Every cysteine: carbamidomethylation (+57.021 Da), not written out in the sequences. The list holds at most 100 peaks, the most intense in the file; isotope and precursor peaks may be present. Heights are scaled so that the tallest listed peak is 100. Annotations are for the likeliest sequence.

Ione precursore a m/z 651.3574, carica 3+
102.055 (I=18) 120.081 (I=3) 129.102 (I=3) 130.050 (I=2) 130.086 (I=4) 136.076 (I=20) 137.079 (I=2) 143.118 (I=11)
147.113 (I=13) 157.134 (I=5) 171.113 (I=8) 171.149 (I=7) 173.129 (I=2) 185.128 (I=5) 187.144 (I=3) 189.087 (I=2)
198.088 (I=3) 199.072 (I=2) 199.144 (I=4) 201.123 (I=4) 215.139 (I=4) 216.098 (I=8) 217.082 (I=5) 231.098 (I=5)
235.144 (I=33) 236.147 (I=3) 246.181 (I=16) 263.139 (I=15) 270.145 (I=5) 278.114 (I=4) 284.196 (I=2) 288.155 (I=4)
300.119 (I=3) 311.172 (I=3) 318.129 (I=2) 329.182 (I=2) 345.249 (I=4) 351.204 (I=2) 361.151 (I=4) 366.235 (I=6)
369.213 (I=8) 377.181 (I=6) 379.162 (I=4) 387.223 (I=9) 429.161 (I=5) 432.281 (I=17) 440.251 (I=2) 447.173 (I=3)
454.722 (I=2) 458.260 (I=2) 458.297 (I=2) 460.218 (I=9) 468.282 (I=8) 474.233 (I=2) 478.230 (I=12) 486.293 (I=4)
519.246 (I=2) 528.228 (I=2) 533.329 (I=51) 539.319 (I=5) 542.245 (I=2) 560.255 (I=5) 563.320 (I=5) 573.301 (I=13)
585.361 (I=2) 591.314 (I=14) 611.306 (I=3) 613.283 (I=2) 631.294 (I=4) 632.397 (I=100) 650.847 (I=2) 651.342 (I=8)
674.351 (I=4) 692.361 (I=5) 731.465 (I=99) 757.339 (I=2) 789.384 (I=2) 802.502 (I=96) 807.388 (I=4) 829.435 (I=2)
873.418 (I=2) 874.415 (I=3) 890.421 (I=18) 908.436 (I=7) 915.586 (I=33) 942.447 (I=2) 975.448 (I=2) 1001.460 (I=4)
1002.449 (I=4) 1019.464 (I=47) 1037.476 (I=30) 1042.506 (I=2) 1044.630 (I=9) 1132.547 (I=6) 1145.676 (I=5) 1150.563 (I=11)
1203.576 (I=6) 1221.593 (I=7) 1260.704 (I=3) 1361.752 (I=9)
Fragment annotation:
102.055  immonium E
129.102  y_1-H2O
130.086  y_1-NH3
136.076  immonium Y
137.079  immonium Y M+1
143.118  int AV-CO
147.113  y_1
157.134  int LA-CO
171.113  int AV
171.149  int VV-CO
173.129  y_3²⁺
185.128  int LA
187.144  int TL-CO
189.087  int TS
198.088  int NT-H2O
199.072  int TD-H2O
199.144  int VV
201.123  int VT
215.139  int TL
216.098  int NT
217.082  int TD
231.098  int TE
235.144  a_2
236.147  a_2 M+1
246.181  y_2
263.139  b_2
270.145  int VTS-H2O
278.114  int YN
284.196  int LAV
288.155  int VTS
300.119  int TDT-H2O
311.172  int NTL-H2O
318.129  int TDT
329.182  int NTL
345.249  y_3
361.151  int YNT-H2O
366.235  y_7²⁺
377.181  b_3
379.162  int YNT
387.223  int VVTS
432.281  y_4
447.173  int TDTE
458.297  y_9²⁺
460.218  b_4-H2O
478.230  b_4
533.329  y_5
563.320  a_5
573.301  b_5-H2O
591.314  b_5
632.397  y_6
674.351  b_6-H2O
692.361  b_6
731.465  y_7
789.384  b_7-H2O
802.502  y_8
807.388  b_7
890.421  b_8-H2O
908.436  b_8
915.586  y_9
1019.464  b_9-H2O
1037.476  b_9
1044.630  y_10
1132.547  b_10-H2O
1145.676  y_11
1150.563  b_10
1221.593  b_11
1260.704  y_12
1361.752  y_13
Call: VYNTLTDTELAVVTSVVK
Estimated confidence: confident, 99%
Modified residues: none; Chemical formula: C87H146N20O30; Share of listed intensity explained: 89%; Bond coverage: 16 of 17; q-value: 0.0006; Precursor neutral mass: 1951.050 Da

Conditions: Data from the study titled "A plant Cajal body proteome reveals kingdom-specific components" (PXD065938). Species of origin: Nicotiana benthamiana. Formaldehyde-fixed leaves; FANS then FAPS of CoilinA-GFP particles, ultracentrifugation; or TurboID biotin labelling with streptavidin enrichment. SDS-PAGE in-gel digestion, C18 StageTips; nanoLC-MS/MS on Exploris 480 (top20 HCD) or Q Exactive HF (top7). Sample details: material: leaf nuclear fractions and isolated Cajal bodies; extract: fluorescence-activated sorted nuclei and particles, crosslink reversed; method: label-free, Orbitrap Exploris 480, top20 HCD; pooled peak list. The digestion used trypsin. Peaks come from MaxQuant's processed lists, in which most multiply charged fragments are given as 1+.